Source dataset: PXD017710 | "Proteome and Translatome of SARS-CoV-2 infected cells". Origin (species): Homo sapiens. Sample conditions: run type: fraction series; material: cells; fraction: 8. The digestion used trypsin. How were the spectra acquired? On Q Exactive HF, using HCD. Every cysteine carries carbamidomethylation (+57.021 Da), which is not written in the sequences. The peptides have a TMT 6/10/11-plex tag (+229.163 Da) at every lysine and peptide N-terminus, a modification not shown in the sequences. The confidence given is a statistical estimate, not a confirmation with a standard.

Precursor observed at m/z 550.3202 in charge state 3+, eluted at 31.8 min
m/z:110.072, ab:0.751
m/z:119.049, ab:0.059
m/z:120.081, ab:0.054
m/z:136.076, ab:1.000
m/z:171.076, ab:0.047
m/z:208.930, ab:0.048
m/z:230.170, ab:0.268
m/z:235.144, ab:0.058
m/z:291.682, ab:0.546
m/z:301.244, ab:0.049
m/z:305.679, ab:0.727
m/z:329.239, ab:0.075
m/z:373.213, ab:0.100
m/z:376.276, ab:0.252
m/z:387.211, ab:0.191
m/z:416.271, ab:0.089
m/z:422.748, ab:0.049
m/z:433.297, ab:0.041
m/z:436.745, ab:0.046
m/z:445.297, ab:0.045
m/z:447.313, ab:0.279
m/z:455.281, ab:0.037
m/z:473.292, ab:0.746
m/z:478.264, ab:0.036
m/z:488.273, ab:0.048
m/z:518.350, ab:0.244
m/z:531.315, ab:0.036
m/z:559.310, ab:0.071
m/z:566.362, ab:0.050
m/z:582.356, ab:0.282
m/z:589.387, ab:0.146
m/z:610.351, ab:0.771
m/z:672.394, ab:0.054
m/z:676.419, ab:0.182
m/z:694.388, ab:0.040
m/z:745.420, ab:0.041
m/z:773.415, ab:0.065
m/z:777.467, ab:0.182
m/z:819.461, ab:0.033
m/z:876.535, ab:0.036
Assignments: H immonium (110.072), Y immonium (136.076), whole tag (230.170), a1 (301.244), b4++ (305.679), b1 (329.239), y1 (376.276), b5++ (387.211), b2 (416.271), b6++ (436.745), a3 (445.297), y2 (447.313), b3-H2O (455.281), b3 (473.292), b7-H2O++ (478.264), y3 (518.350), a4 (582.356), y4 (589.387), b4 (610.351), y5 (676.419), a5 (745.420), b5 (773.415), y6 (777.467), y7 (876.535)
Leading candidate: VSGHYVTSAAAK
P(correct): 0.99
Not ruled out: none close
Modifications: only the fixed ones
Monoisotopic mass: 1647.9350 Da
Error: +2.3 ppm
Bond coverage: 11 of 11
Source protein: Cordon-bleu protein-like 1 (COBLL1, Q53SF7)
Taxon: Homo sapiens
Precursor neutral mass: 1647.939 Da
Residues the ladder does not order: none